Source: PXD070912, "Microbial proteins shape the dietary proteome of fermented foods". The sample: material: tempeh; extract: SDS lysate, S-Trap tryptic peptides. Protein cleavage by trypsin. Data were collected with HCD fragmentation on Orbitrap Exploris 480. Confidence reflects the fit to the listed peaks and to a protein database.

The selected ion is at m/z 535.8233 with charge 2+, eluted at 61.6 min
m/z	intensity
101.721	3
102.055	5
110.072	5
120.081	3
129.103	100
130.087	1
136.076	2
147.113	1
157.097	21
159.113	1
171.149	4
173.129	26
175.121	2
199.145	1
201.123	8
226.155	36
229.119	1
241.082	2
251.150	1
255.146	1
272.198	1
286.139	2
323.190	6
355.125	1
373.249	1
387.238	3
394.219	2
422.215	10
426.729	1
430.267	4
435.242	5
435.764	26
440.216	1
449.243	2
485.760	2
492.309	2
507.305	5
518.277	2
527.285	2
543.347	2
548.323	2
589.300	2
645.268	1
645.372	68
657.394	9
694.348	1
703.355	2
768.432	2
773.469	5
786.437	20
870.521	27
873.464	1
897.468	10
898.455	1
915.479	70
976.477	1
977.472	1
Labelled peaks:
mz,ion
175.12,y1
548.32,y4
645.37,y5
323.19,y5++
773.47,y6
387.24,y6++
870.52,y7
435.76,y7++
492.31,y8++
201.12,b2
255.15,y2-NH3
173.13,a2
136.08,imm(Y)
Candidate: SLPKPYLPR
P(correct): 0.99
Chemical formula: C51H83N13O12
Theoretical neutral mass: 1069.6284 Da
Explained intensity: 34%
Bond coverage: 6 of 8
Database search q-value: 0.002
Cleavage: one end was not made by the enzyme